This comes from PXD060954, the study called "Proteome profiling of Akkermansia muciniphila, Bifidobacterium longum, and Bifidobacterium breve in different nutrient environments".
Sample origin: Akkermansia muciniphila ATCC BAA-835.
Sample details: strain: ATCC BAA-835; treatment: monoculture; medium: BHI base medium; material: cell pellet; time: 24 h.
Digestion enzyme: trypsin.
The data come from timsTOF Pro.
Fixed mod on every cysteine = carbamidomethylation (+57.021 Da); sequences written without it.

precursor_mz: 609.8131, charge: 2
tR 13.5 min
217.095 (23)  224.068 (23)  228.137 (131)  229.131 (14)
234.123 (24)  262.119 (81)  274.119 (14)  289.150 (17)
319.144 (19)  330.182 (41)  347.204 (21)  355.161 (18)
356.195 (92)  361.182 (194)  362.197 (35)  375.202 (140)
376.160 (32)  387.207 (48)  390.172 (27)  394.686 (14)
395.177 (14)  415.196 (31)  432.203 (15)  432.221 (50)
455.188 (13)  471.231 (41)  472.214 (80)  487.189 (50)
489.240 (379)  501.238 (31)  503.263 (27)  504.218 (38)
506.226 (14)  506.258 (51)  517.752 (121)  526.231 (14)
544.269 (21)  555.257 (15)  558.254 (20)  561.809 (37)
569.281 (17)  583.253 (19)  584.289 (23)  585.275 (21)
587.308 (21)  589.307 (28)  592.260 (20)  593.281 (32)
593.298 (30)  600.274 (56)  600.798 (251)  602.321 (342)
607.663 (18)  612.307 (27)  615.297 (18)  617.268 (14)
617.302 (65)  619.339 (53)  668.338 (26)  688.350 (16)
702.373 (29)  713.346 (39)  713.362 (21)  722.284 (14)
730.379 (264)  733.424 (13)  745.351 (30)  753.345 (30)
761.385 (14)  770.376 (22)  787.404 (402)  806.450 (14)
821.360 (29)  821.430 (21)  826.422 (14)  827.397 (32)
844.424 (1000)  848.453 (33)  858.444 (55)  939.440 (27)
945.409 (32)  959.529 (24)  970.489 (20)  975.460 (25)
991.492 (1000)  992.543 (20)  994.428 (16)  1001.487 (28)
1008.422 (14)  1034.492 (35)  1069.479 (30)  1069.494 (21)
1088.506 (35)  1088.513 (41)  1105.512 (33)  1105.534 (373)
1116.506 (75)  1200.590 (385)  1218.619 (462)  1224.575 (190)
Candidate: INFGGQIQGER
Probability correct: 99%
Formula: C52H83N17O17
Calculated monoisotopic mass: 1217.6153 Da
Mass error: -3.0 ppm
Explained intensity: 66%
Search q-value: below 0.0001
Protein's organism: Akkermansia muciniphila
Precursor neutral mass: 1217.612 Da
Order taken from the database: G9-R11
Assigned peaks: 844.424 is y8, 991.492 is y9, 1218.619 is parent, 787.404 is y7, 489.240 is b5, 1105.534 is y10, 602.321 is y5, 730.379 is b7, 361.182 is y3, 375.202 is b3, 228.137 is b2, 262.119 is internal-NF, 472.214 is b5-NH3, 617.302 is b6, 600.274 is b6-NH3, 858.444 is b8, 432.221 is b4, 1088.513 is y10-NH3, 471.231 is b5-H2O, 376.160 is internal-NFGG, 827.397 is y8-NH3, 415.196 is b4-NH3, 589.307 is a6, 234.123 is internal-NF-CO, 770.376 is y7-NH3, 544.269 is y10-H2O^2, 713.362 is b7-NH3, 347.204 is a3, 826.422 is y8-H2O